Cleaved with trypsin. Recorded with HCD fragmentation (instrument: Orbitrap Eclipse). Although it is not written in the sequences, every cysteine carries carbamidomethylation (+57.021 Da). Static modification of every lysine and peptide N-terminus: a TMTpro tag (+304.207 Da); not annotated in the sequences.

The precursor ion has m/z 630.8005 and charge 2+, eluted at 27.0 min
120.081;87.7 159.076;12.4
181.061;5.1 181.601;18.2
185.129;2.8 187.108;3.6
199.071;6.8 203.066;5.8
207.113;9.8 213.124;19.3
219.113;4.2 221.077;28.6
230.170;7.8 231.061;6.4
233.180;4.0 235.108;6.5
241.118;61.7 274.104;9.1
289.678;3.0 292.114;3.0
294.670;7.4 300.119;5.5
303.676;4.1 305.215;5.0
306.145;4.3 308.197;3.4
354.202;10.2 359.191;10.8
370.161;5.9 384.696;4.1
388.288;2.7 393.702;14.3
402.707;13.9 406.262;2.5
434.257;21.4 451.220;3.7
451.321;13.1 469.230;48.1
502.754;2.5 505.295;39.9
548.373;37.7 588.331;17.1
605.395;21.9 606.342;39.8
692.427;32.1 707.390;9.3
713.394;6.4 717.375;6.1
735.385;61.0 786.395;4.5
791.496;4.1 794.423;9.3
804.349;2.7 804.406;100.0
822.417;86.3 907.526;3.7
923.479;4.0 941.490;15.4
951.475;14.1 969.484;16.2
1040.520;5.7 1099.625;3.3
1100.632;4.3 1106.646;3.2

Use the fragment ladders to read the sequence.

The precursor m/z of 630.8005 at charge 2+ translates to a neutral mass of 1259.586 Da.

b ladder as read from the N-terminus, with a proton (1.007) as the base:
b1 434.257: +433.250 = E with the terminal +304.21
b2 505.295: +71.038 = A
b3 606.342: +101.047 = T
b4 735.385: +129.043 = E
b5 822.417: +87.032 = S
b6 969.484: +147.067 = F
b7 1040.520: +71.036 = A
The whole peptide (MH+ - H2O) lies 202.06 above the last b ion, matching tentatively A + M, or D + S, order unknown

That gives EATESFA<gap 202.06>; these steps do not settle the rest.

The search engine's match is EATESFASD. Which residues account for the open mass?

202.06 Da is SD, whose residues add up to 202.059.
Calculated mass 1259.584 Da; observed 1259.586 Da.

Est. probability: 99%
Peaks accounted for: 221.077 y2, 292.114 y3, 434.257 b1, 505.295 b2, 606.342 b3, 735.385 b4, 822.417 b5, 969.484 b6, 1040.520 b7, 203.066 y2-H2O, 274.104 y3-H2O, 588.331 b3-H2O, 717.375 b4-H2O, 804.406 b5-H2O, 951.475 b6-H2O, 406.262 a1, 707.390 a4, 794.423 a5, 941.490 a6, 159.076 int(AS), 207.113 int(SF-CO), 219.113 int(FA), 235.108 int(SF), 306.145 int(SFA), 120.081 imm F, 305.215 tag ion